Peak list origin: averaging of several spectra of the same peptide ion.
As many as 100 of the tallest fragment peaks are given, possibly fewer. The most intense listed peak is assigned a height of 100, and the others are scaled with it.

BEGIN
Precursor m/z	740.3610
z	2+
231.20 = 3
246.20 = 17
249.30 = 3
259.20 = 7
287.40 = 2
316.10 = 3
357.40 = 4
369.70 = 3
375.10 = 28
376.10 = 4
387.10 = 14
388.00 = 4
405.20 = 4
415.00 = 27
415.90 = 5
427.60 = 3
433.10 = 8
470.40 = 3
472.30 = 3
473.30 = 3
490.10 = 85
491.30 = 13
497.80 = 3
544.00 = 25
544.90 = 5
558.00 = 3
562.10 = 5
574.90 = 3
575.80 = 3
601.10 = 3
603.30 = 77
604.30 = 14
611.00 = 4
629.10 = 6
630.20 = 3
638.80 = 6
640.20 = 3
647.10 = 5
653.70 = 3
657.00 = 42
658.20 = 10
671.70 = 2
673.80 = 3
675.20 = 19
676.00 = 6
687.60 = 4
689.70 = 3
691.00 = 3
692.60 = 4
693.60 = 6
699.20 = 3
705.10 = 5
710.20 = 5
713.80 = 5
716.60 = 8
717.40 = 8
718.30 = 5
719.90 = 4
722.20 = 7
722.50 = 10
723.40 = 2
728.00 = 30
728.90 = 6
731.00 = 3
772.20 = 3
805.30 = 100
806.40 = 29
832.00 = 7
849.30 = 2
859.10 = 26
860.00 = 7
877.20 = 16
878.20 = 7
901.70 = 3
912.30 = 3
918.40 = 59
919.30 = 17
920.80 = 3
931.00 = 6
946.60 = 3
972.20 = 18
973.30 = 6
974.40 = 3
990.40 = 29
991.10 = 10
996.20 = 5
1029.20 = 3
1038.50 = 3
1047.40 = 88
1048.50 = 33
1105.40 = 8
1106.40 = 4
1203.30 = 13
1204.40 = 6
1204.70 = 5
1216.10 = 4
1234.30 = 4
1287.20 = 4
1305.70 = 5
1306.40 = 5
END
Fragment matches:
| m/z | ion |
|---|---|
| 246.20 | y2 |
| 316.10 | b3-H2O |
| 375.10 | y3 |
| 376.10 | y3 isotope |
| 405.20 | a4 |
| 415.00 | b4-H2O |
| 415.90 | b4-H2O isotope |
| 433.10 | b4 |
| 490.10 | y4 |
| 491.30 | y4 isotope |
| 544.00 | b5-H2O |
| 544.90 | b5-H2O isotope |
| 562.10 | b5 |
| 603.30 | y5 |
| 604.30 | y5 isotope |
| 675.20 | b6 |
| 805.30 | y7 |
| 806.40 | y7 isotope |
| 849.30 | a8 |
| 877.20 | b8 |
| 878.20 | b8 isotope |
| 918.40 | y8 |
| 919.30 | y8 isotope |
| 990.40 | b9 |
| 1047.40 | y9 |
| 1048.50 | y9 isotope |
| 1105.40 | b10 |
| 1106.40 | b10 isotope |
Peptide: EFGVELAMLDEAR
Confidence: 0.99
Not ruled out: n/a
Molecular formula: C64H102N16O22S
Calculated mass: 1478.7075 Da
Backbone bonds with an ion: 7 of 12
Source protein: Ethanolamine ammonia-lyase large subunit (eutB, P0AEJ6)
Location: 257-269

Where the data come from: The sample was taken from Escherichia coli. Which fragmentation method? CID. Low-resolution MS/MS; allow 0.5 m/z on fragment masses.